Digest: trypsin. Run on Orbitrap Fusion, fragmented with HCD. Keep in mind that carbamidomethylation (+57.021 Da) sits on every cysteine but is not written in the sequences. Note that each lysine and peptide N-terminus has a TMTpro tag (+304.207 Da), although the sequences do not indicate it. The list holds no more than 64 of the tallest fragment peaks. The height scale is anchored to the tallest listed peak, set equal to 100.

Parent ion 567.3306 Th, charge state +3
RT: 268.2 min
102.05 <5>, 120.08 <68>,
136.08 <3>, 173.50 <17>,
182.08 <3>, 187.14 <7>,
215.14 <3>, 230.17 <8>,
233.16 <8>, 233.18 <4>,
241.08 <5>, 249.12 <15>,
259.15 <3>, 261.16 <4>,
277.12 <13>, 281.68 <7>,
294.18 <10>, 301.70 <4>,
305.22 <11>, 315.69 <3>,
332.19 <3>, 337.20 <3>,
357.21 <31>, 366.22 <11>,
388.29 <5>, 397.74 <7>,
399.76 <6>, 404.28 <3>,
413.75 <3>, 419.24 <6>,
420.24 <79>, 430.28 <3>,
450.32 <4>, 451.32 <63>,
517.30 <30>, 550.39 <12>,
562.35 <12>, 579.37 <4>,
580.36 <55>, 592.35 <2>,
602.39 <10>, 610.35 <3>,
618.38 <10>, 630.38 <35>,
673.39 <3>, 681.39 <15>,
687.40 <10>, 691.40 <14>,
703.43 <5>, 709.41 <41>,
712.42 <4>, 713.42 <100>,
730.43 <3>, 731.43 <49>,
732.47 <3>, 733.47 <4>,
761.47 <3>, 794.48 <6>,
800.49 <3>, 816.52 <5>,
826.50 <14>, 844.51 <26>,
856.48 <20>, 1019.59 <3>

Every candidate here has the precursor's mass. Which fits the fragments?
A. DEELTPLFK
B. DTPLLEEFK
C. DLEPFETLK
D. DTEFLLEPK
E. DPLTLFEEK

Candidate E. The number of matched b and y ions is 2 for A, 5 for B, 2 for C, 2 for D and 10 for E.

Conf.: confident, 99%
Fragment annotation: 451.32 = y1; 580.36 = y2; 709.41 = y3; 856.48 = y4; 592.35 = y7(2+); 420.24 = b1; 517.30 = b2; 630.38 = b3; 731.43 = b4; 844.51 = b5; 562.35 = y2-H2O; 281.68 = y2-H2O(2+); 691.40 = y3-H2O; 713.42 = b4-H2O; 826.50 = b5-H2O; 602.39 = a3; 703.43 = a4; 816.52 = a5; 187.14 = int LT-CO; 215.14 = int LT; 233.16 = int LF-CO; 249.12 = int FE-CO; 261.16 = int LF; 277.12 = int FE; 102.05 = Imm-E; 120.08 = Imm-F; 305.22 = tag ion